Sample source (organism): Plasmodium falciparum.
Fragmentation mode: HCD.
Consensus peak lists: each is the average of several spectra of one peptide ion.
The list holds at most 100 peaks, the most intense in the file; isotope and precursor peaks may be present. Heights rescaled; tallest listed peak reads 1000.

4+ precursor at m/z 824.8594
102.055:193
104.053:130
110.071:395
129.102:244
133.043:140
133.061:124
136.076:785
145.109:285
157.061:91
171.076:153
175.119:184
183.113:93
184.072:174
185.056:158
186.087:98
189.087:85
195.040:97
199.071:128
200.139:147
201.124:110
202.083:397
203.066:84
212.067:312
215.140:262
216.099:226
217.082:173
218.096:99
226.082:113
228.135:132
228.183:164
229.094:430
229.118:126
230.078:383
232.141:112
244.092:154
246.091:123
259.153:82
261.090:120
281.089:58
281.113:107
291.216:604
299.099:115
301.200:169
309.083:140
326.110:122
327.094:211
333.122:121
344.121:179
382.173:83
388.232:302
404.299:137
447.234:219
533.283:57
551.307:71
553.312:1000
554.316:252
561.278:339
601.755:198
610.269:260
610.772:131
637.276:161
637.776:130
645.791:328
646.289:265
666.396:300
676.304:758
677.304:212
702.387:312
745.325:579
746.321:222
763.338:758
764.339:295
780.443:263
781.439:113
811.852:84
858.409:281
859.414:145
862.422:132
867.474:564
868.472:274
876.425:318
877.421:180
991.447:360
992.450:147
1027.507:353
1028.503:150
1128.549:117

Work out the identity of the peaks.
281.11 y2, 553.31 y3, 666.40 y4, 780.44 y5, 867.47 y6, 1027.51 y7, 1128.55 y8, 232.14 b1, 447.23 b3, 561.28 b4, 676.30 b5, 763.34 b6, 876.43 b7, 991.45 b8, 745.33 b6-H2O, 858.41 b7-H2O, 533.28 a4, 333.12 int SNM, 344.12 int NND, 102.06 Imm-E, 104.05 Imm-M, 133.04 Imm-C(cam), 145.11 whole tag, 554.32 y3 isotope, 677.30 b5 isotope, 746.32 b6-H2O isotope, 764.34 b6 isotope, 781.44 y5 isotope, 859.41 b7-H2O isotope, 868.47 y6 isotope, 877.42 b7 isotope, 992.45 b8 isotope, 1028.50 y7 isotope

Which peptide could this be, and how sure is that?
1) [+144.1021]-STNNDSIDNNASNMESTDNTC[+57.0215]SNIK[+144.1021]DF (confidence 99%)